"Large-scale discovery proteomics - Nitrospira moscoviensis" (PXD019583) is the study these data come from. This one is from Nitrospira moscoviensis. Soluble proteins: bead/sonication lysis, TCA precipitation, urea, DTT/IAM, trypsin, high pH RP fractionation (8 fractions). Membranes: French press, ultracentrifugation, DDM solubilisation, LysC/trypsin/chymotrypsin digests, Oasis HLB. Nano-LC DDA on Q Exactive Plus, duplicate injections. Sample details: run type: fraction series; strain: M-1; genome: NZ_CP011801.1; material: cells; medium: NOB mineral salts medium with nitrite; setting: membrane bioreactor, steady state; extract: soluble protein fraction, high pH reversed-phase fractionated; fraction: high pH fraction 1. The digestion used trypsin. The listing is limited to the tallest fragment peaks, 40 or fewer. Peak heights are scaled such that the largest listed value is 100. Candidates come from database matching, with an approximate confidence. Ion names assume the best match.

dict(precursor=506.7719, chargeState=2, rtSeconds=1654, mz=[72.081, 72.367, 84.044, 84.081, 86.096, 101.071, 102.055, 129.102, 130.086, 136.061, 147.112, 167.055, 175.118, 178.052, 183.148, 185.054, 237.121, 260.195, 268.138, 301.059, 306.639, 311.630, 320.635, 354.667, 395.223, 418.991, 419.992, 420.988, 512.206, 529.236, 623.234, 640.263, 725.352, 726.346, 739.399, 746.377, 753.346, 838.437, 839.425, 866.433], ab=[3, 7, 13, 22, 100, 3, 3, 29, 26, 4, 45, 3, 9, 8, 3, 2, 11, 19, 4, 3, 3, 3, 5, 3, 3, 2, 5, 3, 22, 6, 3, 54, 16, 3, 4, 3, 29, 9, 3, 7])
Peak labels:
mz,ion
84.044,a1
84.081,imm(K-NH3)
86.096,imm(L/I)
101.071,imm(Q)
102.055,imm(E)
129.102,y1-H2O
130.086,y1-NH3
147.112,y1
260.195,y2
268.138,b2
311.630,b5-H2O(2+)
320.635,b5(2+)
512.206,b4
529.236,int REDQ
623.234,b5-NH3
640.263,b5
725.352,a6
753.346,b6
838.437,a7
866.433,b7
Putative IDs:
#1 [-17.0265]-QREDQILK (almost certain)
PTMs: cyclisation to pyroglutamate on the N-terminus
Formula: C43H73N13O15
Source protein: Putative RsbT co-antagonist protein rsbRA (NITMOv2_2687, A0A0K2GE18)
Taxon: Nitrospira moscoviensis
Order taken from the database: Q1-R2, E3-D4